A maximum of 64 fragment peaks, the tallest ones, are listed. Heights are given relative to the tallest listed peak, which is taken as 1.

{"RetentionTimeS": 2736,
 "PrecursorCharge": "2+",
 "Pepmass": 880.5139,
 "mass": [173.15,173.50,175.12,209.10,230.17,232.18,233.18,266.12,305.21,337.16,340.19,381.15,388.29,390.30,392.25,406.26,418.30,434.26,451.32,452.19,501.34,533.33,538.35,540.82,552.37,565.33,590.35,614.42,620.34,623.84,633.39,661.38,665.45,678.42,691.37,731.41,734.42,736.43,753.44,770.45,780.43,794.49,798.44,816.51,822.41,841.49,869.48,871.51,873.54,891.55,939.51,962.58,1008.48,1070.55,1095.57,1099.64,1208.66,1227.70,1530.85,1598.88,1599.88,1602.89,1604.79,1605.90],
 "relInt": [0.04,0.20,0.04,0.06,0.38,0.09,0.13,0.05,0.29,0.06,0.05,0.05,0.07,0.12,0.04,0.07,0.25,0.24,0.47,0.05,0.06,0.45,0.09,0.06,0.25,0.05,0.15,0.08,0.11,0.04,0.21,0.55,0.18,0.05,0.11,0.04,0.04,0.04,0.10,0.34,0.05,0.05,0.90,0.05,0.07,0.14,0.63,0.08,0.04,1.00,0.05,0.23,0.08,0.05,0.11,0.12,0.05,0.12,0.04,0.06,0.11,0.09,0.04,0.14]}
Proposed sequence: (tmtpro)-LDGAHAPELTK(tmtpro) (0.99)
Elemental formula: C66[13C]14H132N16[15N]4O23 | Theoretical neutral mass: 1759.0125 Da | Share of listed intensity explained: 70% | Bonds covered: 10 of 10 | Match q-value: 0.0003 | Taxon: Rattus norvegicus | Precursor neutral mass: 1759.013 Da | Residues the ladder does not order: none
Assignments:
- 209.10: int(AH)
- 266.12: int(GAH)
- 305.21: tag ion
- 337.16: int(GAHA)
- 340.19: int(PEL)
- 381.15: int(DGAH)
- 390.30: a(1)
- 418.30: b(1)
- 451.32: y(1)
- 533.33: b(2)
- 552.37: y(2)
- 590.35: b(3)
- 633.39: a(4)
- 661.38: b(4)
- 665.45: y(3)
- 770.45: a(5)
- 780.43: b(5)-H2O
- 794.49: y(4)
- 798.44: b(5)
- 841.49: a(6)
- 869.48: b(6)
- 871.51: precursor-H2O++
- 873.54: y(5)-H2O
- 891.55: y(5)
- 962.58: y(6)
- 1095.57: b(8)
- 1099.64: y(7)
- 1208.66: b(9)
- 1227.70: y(9)

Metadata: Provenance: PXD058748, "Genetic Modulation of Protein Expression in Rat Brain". Taxonomy: Rattus norvegicus. Recorded for this sample: material: whole brain. The peptides result from digestion with trypsin. Acquisition details: instrument Orbitrap Fusion, fragmentation HCD.